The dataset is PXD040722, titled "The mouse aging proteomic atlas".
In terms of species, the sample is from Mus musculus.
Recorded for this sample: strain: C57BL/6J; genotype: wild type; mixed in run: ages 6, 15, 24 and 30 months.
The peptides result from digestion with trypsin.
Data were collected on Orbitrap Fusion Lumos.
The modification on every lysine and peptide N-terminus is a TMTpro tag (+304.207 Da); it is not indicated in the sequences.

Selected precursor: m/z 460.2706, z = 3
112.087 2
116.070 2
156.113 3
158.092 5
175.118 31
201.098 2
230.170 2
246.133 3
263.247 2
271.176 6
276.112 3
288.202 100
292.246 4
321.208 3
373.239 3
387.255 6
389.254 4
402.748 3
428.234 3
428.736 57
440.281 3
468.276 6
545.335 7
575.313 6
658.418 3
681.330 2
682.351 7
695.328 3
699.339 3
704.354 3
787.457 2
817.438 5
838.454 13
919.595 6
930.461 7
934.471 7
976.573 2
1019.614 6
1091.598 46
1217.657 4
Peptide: TRLETADLR (99%)
Modifications: only the fixed ones | Elemental formula: C52[13C]7H104N16[15N]2O19 | Bond coverage: 6 of 8 | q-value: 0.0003 | Source protein: Laminin subunit alpha-2 (Lama2, Q60675) | Protein positions: 1996-2004 | Taxon: Mus musculus | Observed mass: 1377.790 Da
Fragment assignments: immonium R-NH3 at 112.087; y1-NH3 at 158.092; y1 at 175.118; y2-NH3 at 271.176; y2 at 288.202; b4++ at 402.748; b2-NH3 at 545.335; y5 at 575.313; b3-NH3 at 658.418; y6 at 704.354; b4-NH3 at 787.457; y7 at 817.438; b6 at 976.573; b7 at 1091.598